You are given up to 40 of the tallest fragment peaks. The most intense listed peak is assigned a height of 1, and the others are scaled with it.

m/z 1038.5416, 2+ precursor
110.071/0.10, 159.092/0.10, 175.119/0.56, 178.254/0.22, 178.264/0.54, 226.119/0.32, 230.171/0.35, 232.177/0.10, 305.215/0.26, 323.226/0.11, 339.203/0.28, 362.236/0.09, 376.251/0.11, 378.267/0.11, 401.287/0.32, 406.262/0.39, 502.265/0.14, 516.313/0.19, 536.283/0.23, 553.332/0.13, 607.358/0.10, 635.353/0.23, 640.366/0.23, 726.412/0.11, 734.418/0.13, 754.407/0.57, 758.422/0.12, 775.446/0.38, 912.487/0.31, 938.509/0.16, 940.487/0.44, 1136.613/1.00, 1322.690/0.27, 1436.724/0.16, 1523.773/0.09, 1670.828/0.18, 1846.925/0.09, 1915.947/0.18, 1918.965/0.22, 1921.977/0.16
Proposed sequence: (tmtpro)-TFSNWPTYPQLYVR
Confidence: 0.90
Theoretical neutral mass: 2075.0801 Da; Mass error: -5.5 ppm; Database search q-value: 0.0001; Protein match: Glutaredoxin-3 (Glrx3, Q9CQM9); Position in protein: 297-310; Order not fixed by the main ion series: P6-T7, P9-V13
Fragment ions: y9 at 1136.613, b4 at 754.407, y1 at 175.119, b5 at 940.487, b1 at 406.262, y6 at 775.446, int(PQ) at 226.119, a5 at 912.487, int(PQL) at 339.203, y10 at 1322.690, whole tag at 305.215, b3 at 640.366, y13 at 1670.828, y7 at 938.509, y11 at 1436.724, int(YPQL) at 502.265, b2 at 553.332, y6-NH3 at 758.422, a1 at 378.267, a4 at 726.412, imm. W at 159.092, y12 at 1523.773

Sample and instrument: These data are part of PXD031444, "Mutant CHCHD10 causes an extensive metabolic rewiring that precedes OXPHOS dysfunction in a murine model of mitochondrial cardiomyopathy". Organism: Mus musculus. The sample was digested using trypsin. Spectra from Orbitrap Fusion Lumos, fragmentation method HCD.